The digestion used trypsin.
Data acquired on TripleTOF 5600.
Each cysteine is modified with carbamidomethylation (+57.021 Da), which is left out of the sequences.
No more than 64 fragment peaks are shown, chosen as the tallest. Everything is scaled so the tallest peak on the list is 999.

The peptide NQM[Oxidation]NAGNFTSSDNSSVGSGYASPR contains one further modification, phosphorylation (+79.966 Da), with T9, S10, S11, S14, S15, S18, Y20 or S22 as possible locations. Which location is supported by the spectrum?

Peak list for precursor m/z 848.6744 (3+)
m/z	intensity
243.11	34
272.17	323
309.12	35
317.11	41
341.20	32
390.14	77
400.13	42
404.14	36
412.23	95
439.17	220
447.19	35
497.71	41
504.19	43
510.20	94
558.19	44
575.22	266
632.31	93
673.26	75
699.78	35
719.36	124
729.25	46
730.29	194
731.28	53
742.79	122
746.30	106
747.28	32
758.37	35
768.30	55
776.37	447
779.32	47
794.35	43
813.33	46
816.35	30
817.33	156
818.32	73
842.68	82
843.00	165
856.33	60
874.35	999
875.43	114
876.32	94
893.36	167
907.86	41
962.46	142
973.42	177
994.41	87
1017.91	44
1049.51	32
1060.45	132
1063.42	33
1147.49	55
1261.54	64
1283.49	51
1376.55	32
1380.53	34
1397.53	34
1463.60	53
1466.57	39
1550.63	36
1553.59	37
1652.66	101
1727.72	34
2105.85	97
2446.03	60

Checked against y3 at 439.17, y4 at 510.20 and b21 at 2105.85: S22 fits, no fit for Y20. What is seen for y3 at 439.17, y6 at 730.29 and b21 at 2105.85 fits S22 and does not fit S18. Checked against y3 at 439.17, y6 at 730.29 and y8 at 874.35: S22 fits, no fit for S15. Assigned site S22: NQM[Oxidation]NAGNFTSSDNSSVGSGYAS[Phospho]PR.

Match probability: 99%
Marked peaks:
243.11 b2
272.17 y2
341.20 y3-98
390.14 b3
404.14 int(SSDN)
412.23 y4-98
439.17 y3
504.19 b4
510.20 y4
558.19 b5-17
575.22 b5
632.31 y6-98
673.26 y5
719.36 y7-98
729.25 b7-17
730.29 y6
746.30 b7
776.37 y8-98
817.33 y7
842.68 precursor-18^3
843.00 precursor-17^3
856.33 y8-18
874.35 y8
875.43 y9-98
876.32 b8-17
893.36 b8
962.46 y10-98
973.42 y9
994.41 b9
1049.51 y11-98
1060.45 y10
1063.42 b10-18
1147.49 y11
1261.54 y12
1283.49 b12
1376.55 y13
1380.53 b13-17
1397.53 b13
1463.60 y14
1466.57 b14-18
1550.63 y15
1553.59 b15-18
1652.66 b16-18
1727.72 b17
2105.85 b21